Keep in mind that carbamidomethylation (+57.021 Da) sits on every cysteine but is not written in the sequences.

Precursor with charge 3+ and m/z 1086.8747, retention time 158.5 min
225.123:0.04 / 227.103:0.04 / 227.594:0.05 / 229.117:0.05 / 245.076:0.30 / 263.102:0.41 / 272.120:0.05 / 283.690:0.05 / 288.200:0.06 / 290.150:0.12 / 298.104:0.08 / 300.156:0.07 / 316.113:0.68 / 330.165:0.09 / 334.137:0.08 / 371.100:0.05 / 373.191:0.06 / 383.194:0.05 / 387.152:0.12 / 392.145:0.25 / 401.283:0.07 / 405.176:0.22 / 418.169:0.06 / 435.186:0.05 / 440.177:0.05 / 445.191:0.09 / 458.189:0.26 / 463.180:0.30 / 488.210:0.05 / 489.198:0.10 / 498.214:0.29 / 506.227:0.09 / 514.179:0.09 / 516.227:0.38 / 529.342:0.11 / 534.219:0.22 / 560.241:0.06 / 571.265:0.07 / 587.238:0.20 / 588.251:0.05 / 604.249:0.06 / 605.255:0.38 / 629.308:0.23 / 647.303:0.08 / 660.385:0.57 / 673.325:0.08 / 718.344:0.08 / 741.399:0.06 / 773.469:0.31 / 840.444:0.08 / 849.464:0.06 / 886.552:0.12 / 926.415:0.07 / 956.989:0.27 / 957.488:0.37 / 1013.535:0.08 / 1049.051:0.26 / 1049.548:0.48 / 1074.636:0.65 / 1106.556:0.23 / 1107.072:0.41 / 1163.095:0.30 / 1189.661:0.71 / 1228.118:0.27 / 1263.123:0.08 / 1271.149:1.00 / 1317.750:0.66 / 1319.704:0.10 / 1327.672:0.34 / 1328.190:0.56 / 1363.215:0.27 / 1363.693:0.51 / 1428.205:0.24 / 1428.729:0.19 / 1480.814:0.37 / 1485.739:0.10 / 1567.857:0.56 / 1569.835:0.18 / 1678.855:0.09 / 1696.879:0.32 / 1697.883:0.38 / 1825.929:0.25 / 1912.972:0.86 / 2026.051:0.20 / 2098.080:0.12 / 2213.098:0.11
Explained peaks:
288.20 → y(2) +LR
401.28 → y(3) +L
529.34 → y(4) +Q
660.39 → y(5) +M
773.47 → y(6) +I
886.55 → y(7) +L
1074.64 → y(9) +ST
1189.66 → y(10) +D
1317.75 → y(11) +K
1480.81 → y(12) +Y
1567.86 → y(13) +S
1696.88 → y(14) +E
1825.93 → y(15) +E
1912.97 → y(16) +S
956.99 → y(16)^2
2026.05 → y(17) +L
1013.54 → y(17)^2
1049.05 → y(18)^2 +A
1106.56 → y(19)^2 +D
1163.10 → y(20)^2 +L
1271.15 → y(22)^2 +SE
1327.67 → y(23)^2 +I
1363.22 → y(24)^2 +A
290.15 → b(3) +AAF
405.18 → b(4) +D
534.22 → b(5) +E
605.26 → b(6) +A
718.34 → b(7) +I
1678.86 → y(14)-H2O
840.44 → y(14)-NH3^2
587.24 → b(6)-H2O
506.23 → a(5)
229.12 → int(LD)
245.08 → int(DE)
263.10 → int(FD)
298.10 → int(DEA-H2O)
300.16 → int(LDA)
316.11 → int(DEA)
330.17 → int(ISE)
334.14 → int(AFD)
373.19 → int(IMQ)
392.15 → int(FDE)
445.19 → int(SELD)
463.18 → int(AFDE)
957.49 → y(16)^2+i
1049.55 → y(18)^2+i
1697.88 → y(14)+i
Candidate sequences:
  AAFDEAISELDALSEESYKDSTLIMQLLR: 0.99
Matched intensity: 72%; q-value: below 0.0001; Stretches of unproven order: A1-F3, S8-E9, S21-T22, L28-R29

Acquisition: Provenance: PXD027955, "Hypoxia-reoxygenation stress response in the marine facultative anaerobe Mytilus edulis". The biological material was derived from Mytilus edulis. The sample: material: digestive gland mitochondria; extract: phosphoprotein enrichment; treatment: normoxic control. The peptides come from proteins digested with trypsin. The experiment used Q Exactive as its mass spectrometer.